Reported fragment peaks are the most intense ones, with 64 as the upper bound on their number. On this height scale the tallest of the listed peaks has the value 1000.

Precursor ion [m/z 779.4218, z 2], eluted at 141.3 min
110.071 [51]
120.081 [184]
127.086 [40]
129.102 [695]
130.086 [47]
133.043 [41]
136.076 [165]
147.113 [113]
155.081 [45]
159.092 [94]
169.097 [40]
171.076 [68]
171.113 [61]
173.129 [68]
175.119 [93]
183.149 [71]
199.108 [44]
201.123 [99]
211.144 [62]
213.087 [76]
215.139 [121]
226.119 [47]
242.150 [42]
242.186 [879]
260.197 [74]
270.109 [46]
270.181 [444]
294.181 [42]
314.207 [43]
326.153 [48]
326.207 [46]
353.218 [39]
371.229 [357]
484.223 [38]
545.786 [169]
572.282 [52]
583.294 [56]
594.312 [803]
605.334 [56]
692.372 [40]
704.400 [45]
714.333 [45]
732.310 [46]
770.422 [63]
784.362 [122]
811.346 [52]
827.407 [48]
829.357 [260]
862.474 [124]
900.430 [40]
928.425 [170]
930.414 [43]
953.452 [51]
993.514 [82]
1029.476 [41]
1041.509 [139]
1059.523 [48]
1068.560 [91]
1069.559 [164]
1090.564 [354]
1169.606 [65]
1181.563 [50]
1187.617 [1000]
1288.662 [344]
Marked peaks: [(129.10, "a1"), (130.09, "y1-NH3"), (147.11, "y1"), (171.11, "TP-CO internal"), (173.13, "TV-CO internal"), (199.11, "TP internal"), (201.12, "TV internal"), (215.14, "LT internal"), (242.19, "a2"), (260.20, "y2"), (270.18, "b2"), (326.15, "PPM internal"), (353.22, "b3-H2O"), (371.23, "b3"), (484.22, "PPMGT internal"), (545.79, "y10^2+"), (583.29, "PPMGTV internal"), (594.31, "y11^2+"), (605.33, "y5"), (692.37, "y13-H2O^2+"), (704.40, "y6"), (770.42, "p-H2O^2+"), (862.47, "y8"), (993.51, "y9"), (1090.56, "y10"), (1169.61, "y11-H2O"), (1181.56, "b11-H2O"), (1187.62, "y11"), (1288.66, "y12")]
Call: [Carbamidomethyl]-VLTPPMGTVMDVLK (confidence 0.70)

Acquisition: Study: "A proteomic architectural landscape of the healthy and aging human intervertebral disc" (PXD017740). The sample was prepared from Homo sapiens. Spatial proteomics of human lumbar intervertebral discs from a young and an aged cadaver, sampling 11 locations (outer and inner annulus fibrosus, nucleus pulposus and transition zone) across three disc levels to build a reference proteome and describe age-related changes. Sample details: material: intervertebral disc; extract: 4M guanidine hydrochloride extract, tryptic peptides; fraction: high pH reversed-phase fraction 2. The digestion used trypsin. Fragmentation by HCD; spectra measured on Orbitrap Fusion Lumos.